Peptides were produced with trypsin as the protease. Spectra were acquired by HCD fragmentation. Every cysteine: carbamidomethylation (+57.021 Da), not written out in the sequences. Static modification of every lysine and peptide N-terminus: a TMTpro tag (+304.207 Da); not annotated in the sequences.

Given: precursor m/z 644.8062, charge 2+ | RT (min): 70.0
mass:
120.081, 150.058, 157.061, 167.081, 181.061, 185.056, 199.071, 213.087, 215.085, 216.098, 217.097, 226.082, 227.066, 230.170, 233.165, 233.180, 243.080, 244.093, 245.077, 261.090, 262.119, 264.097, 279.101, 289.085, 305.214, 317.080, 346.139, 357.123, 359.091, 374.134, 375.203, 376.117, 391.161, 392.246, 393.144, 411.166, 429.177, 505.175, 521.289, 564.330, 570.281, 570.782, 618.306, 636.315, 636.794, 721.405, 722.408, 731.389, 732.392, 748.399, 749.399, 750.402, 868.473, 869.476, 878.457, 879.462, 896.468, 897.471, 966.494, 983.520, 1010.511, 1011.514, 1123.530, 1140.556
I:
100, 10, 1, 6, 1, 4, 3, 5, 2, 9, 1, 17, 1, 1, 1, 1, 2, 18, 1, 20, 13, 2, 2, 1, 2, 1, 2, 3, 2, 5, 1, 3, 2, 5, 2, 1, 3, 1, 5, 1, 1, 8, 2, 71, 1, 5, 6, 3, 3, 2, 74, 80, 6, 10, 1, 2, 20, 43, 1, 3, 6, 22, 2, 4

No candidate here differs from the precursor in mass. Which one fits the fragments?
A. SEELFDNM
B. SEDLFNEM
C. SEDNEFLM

B, i.e. SEDLFNEM. The number of matched b and y ions is 4 for A, 9 for B and 4 for C.

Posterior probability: 99%
Identified fragments: imm. F at 120.081, y1 at 150.058, int NE-CO at 216.098, int NE-H2O at 226.082, int ED-H2O at 227.066, int NE at 244.093, int ED at 245.077, y2-H2O at 261.090, int FN at 262.119, y2 at 279.101, whole tag at 305.214, int LFN at 375.203, y3-NH3 at 376.117, int FNE at 391.161, b1 at 392.246, y3 at 393.144, b2 at 521.289, b3-H2O at 618.306, b3 at 636.315, a4 at 721.405, b4-H2O at 731.389, b4 at 749.399, a5 at 868.473, b5-H2O at 878.457, b5 at 896.468, b6 at 1010.511